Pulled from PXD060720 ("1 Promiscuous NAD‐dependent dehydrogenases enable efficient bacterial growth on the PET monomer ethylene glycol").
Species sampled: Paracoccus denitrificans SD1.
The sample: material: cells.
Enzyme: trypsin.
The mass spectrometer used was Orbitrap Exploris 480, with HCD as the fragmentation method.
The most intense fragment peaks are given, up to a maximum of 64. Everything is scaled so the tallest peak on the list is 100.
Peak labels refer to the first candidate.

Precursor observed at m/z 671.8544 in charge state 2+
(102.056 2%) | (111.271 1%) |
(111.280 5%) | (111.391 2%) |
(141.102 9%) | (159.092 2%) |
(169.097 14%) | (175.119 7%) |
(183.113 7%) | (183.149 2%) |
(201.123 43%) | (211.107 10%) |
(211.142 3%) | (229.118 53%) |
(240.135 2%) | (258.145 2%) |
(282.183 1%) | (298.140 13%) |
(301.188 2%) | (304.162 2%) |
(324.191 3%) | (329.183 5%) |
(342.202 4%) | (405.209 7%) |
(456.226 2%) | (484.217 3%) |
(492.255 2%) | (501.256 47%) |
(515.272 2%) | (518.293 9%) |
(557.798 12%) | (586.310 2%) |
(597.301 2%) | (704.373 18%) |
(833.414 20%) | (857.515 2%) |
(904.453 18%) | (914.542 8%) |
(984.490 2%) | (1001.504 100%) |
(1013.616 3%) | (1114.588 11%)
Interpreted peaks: 175.119: y1, 304.162: y2, 405.209: y3, 518.293: y4, 704.373: y5, 833.414: y6, 904.453: y7, 1001.504: y8, 501.256: y8++, 1114.588: y9, 557.798: y9++, 229.118: b2, 342.202: b3, 492.255: y8-H2O++, 211.107: b2-H2O, 324.191: b3-H2O, 102.056: a1, 201.123: a2, 141.102: internal PA-CO, 169.097: internal PA, 183.149: internal LP-CO, 211.142: internal LP, 282.183: internal LPA, 298.140: internal PAE, 484.217: internal PAEW, 597.301: internal PAEWL, 159.092: immonium W
Proposed sequence: EVLPAEWLTER, 99%
Elemental formula: C61H95N15O19
Calculated mass: 1341.6929 Da
Precursor error: +1.0 ppm
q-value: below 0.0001
Measured neutral mass: 1341.694 Da
Probably mixed in: VSAAVGGNLLTALR [z=2] - 258.145: b3, 329.183: b4, 857.515: y8, 914.542: y9, 1013.616: y10